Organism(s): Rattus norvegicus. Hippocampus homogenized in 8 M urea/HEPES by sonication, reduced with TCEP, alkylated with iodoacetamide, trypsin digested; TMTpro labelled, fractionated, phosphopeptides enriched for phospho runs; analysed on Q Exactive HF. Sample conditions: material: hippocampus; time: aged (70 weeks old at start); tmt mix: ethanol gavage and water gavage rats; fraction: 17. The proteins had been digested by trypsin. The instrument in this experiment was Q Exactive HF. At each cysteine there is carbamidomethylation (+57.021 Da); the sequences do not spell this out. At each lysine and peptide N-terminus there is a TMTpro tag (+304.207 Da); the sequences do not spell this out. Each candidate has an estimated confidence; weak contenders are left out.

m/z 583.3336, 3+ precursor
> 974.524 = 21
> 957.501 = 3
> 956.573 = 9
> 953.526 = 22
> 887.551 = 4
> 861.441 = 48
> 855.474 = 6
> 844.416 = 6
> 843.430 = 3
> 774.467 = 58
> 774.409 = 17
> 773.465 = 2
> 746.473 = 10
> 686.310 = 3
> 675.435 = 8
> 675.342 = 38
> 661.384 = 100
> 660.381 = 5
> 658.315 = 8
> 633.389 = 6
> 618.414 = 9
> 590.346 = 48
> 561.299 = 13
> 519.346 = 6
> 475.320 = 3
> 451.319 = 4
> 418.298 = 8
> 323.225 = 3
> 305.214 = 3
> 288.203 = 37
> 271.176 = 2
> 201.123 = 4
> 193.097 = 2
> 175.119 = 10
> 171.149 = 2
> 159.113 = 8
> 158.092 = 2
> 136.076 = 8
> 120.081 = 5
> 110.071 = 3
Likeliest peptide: LGDAILSVNGTDLR (0.99)
PTMs: only the fixed ones
Formula: C69[13C]7H131N19[15N]2O25
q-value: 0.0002
Order not fixed by the main ion series: G10-D12
Matched peaks:
> 974.524 = 21 [y9]
> 957.501 = 3 [y9-NH3]
> 956.573 = 9 [b7-H2O]
> 953.526 = 22 [none]
> 887.551 = 4 [b6]
> 861.441 = 48 [y8]
> 855.474 = 6 [none]
> 844.416 = 6 [y8-NH3]
> 843.430 = 3 [y8-H2O]
> 774.467 = 58 [b5]
> 774.409 = 17 [y7]
> 773.465 = 2 [none]
> 746.473 = 10 [a5]
> 686.310 = 3 [none]
> 675.435 = 8 [none]
> 675.342 = 38 [y6]
> 661.384 = 100 [b4]
> 660.381 = 5 [none]
> 658.315 = 8 [y6-NH3]
> 633.389 = 6 [a4]
> 618.414 = 9 [none]
> 590.346 = 48 [b3]
> 561.299 = 13 [y5]
> 519.346 = 6 [none]
> 475.320 = 3 [b2]
> 451.319 = 4 [none]
> 418.298 = 8 [b1]
> 323.225 = 3 [none]
> 305.214 = 3 [tag ion]
> 288.203 = 37 [y2]
> 271.176 = 2 [y2-NH3]
> 201.123 = 4 [internal LS]
> 193.097 = 2 [none]
> 175.119 = 10 [y1]
> 171.149 = 2 [none]
> 159.113 = 8 [none]
> 158.092 = 2 [y1-NH3]
> 136.076 = 8 [none]
> 120.081 = 5 [none]
> 110.071 = 3 [none]